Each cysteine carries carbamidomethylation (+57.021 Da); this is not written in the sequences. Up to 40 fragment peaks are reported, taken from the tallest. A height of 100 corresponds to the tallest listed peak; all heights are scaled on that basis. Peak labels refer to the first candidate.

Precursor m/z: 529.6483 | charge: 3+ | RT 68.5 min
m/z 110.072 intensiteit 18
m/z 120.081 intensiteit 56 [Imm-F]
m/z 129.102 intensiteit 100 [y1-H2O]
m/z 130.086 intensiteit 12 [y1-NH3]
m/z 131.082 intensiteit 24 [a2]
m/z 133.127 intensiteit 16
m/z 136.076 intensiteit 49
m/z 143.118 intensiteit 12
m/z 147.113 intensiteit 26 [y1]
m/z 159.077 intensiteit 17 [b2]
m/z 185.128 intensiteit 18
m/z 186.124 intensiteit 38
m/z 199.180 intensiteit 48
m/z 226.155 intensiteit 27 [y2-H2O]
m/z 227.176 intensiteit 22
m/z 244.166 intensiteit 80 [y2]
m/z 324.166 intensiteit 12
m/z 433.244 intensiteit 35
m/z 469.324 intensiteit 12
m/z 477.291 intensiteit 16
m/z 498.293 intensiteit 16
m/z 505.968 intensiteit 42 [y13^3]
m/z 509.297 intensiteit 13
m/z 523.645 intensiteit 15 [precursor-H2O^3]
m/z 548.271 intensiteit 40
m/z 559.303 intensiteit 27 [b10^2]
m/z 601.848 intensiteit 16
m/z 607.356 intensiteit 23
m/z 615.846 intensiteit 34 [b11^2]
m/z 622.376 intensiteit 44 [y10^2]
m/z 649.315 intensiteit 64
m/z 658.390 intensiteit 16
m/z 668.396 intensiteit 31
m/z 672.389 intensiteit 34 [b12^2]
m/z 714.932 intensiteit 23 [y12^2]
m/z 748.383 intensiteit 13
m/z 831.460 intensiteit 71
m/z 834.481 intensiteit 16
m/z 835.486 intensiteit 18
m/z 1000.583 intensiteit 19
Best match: ASGKFELLDRILPK
Probability: 90%
Mods: none
Calculated mass: 1585.9192 Da
Precursor mass error: +2.5 ppm
Observed mass: 1585.923 Da

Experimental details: The sample analysed here came from Homo sapiens. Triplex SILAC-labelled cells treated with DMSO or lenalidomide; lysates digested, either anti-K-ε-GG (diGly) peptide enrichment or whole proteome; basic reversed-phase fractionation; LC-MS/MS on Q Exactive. Recorded for this sample: extract: whole proteome; method: triplex SILAC (light/medium/heavy), basic reversed-phase fractionation, Q Exactive; silac mix: light DMSO, medium lenalidomide 1 uM, heavy lenalidomide 10 uM; fraction: 04. Proteins were digested with trypsin. Acquired with HCD fragmentation.